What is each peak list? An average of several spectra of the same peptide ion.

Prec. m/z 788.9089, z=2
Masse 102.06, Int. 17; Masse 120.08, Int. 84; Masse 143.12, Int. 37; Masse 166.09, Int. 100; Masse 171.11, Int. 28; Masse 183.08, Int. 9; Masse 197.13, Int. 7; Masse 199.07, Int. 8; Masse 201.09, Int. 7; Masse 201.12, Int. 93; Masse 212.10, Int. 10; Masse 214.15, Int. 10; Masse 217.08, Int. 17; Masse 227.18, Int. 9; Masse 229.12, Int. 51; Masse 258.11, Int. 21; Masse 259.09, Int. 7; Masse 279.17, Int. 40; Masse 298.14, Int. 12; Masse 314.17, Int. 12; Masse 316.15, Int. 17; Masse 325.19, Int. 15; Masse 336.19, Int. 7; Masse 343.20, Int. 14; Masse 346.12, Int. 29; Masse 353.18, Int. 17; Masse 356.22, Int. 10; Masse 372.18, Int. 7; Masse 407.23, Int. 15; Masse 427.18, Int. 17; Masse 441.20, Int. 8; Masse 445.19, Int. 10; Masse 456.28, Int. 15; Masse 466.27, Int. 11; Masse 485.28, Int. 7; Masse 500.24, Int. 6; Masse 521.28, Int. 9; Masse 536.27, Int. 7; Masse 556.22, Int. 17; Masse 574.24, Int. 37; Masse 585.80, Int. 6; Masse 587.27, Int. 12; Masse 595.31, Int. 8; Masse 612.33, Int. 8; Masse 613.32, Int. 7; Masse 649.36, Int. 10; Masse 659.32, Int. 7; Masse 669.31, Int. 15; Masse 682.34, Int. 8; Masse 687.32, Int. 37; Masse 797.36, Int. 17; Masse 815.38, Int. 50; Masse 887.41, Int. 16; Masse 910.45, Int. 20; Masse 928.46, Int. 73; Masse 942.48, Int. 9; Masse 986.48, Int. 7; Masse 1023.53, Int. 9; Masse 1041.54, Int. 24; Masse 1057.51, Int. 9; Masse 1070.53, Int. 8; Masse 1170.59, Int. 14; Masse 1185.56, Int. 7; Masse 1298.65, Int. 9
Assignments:
ion	m/z
imm. E	102.06
imm. F	120.08
internal GL-CO	143.12
y1	166.09
internal GL	171.11
internal EA-H2O	183.08
internal SE-H2O	199.07
internal EA	201.09
a2	201.12
internal SE	217.08
internal IL	227.18
b2	229.12
internal EAG	258.11
internal EE	259.09
y2	279.17
b3-H2O	298.14
internal LEA	314.17
b3	316.15
y3	336.19
internal SEE	346.12
internal ILE	356.22
y4	407.23
b4-H2O	427.18
b4	445.19
internal EELQ	500.24
y5	536.27
b5-H2O	556.22
b5	574.24
y6	649.36
a6	659.32
b6-H2O	669.31
b6	687.32
b7-H2O	797.36
b7	815.38
b8-H2O	910.45
b8	928.46
b9-H2O	1023.53
b9	1041.54
b10	1170.59
b12	1298.65
Candidate: DLSEELQILEAGLF (prob. 99%)
Elemental formula: C71H113N15O25; Calculated monoisotopic mass: 1575.8032 Da; Intensity explained: 81%; Protein: DNA-directed RNA polymerase subunit beta (rpoB, P0A8V2); Location: 959-972; Organism: Escherichia coli; Order not fixed by the main ion series: D1-L2

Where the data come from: The sample was sourced from Escherichia coli. Note that fragmentation was by HCD.